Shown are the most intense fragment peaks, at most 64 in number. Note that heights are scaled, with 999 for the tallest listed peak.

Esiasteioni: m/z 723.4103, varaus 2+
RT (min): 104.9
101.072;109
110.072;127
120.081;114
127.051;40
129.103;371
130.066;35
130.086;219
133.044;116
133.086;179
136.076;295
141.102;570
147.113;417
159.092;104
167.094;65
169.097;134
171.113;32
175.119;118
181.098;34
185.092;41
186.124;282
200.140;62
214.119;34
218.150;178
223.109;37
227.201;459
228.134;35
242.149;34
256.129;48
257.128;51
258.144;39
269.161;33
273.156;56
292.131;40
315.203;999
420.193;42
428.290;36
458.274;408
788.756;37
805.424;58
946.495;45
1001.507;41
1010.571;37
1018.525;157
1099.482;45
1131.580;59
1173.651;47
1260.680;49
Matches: {"[Carbamidomethyl]-KSYQQIVNIPAK": "50%", "K[Carbamidomethyl]SYQQIVNIPAK": "40%"}
The site of the modification is ambiguous.
Organism: Canis lupus
Neutral mass: 1444.806 Da
Labelled peaks for the first candidate: {"147.11": "y1", "218.15": "y2", "315.20": "y3", "428.29": "y4", "1173.65": "y10", "186.12": "b1", "273.16": "b2", "805.42": "b6", "1018.53": "b8", "129.10": "y1-H2O", "130.09": "y1-NH3", "200.14": "y2-H2O", "256.13": "b2-NH3", "1001.51": "b8-NH3", "141.10": "int PA-CO", "169.10": "int PA", "214.12": "int VN", "228.13": "int NI", "242.15": "int QI", "292.13": "int YQ", "101.07": "imm Q", "136.08": "imm Y"}

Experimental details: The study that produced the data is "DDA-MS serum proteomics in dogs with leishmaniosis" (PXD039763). The sample comes from Canis lupus familiaris. Experimental condition: material: serum; extract: SCX elution 100 mM NH4HCO3. The peptides result from digestion with trypsin. Instrument = Q Exactive.